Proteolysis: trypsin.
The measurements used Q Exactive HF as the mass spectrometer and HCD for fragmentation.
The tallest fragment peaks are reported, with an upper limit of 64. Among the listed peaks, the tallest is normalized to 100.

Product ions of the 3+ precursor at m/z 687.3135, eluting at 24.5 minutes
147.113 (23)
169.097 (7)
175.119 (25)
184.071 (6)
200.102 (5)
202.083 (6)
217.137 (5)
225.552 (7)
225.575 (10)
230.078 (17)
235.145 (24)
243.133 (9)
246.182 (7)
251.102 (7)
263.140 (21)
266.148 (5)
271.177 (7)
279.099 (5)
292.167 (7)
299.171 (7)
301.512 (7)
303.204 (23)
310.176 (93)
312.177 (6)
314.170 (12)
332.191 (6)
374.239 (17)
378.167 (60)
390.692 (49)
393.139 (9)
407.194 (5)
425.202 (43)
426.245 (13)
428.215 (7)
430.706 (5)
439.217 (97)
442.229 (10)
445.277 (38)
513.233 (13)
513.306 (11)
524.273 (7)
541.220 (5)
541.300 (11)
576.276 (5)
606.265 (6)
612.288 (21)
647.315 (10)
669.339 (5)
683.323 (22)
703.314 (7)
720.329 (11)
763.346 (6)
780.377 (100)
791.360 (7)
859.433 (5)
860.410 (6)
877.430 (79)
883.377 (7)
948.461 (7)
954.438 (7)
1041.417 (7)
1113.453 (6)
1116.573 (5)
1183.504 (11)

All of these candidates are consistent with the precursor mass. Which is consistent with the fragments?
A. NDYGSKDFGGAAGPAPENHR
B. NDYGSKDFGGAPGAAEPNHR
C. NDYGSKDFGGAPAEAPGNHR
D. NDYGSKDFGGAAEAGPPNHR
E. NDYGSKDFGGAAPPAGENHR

Option: E; peptide: NDYGSKDFGGAAPPAGENHR. b and y ions matched: 9 for A, 6 for B, 8 for C, 9 for D and 12 for E.

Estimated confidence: 0.99
Fragment assignments: y7 at 780.38, y8++ at 439.22, y8 at 877.43, y7++ at 390.69, y1 at 175.12, y6 at 683.32, y5 at 612.29, b2 at 230.08, b12 at 1183.50, b3 at 393.14, int. AP at 169.10, y9 at 948.46, int. DY-CO at 251.10, y8-NH3 at 860.41, y7-NH3 at 763.35, int. PAGENH at 606.27, y2 at 312.18, a2 at 202.08, int. GAA at 200.10, y8-NH3++ at 430.71, int. DY at 279.10, int. APP at 266.15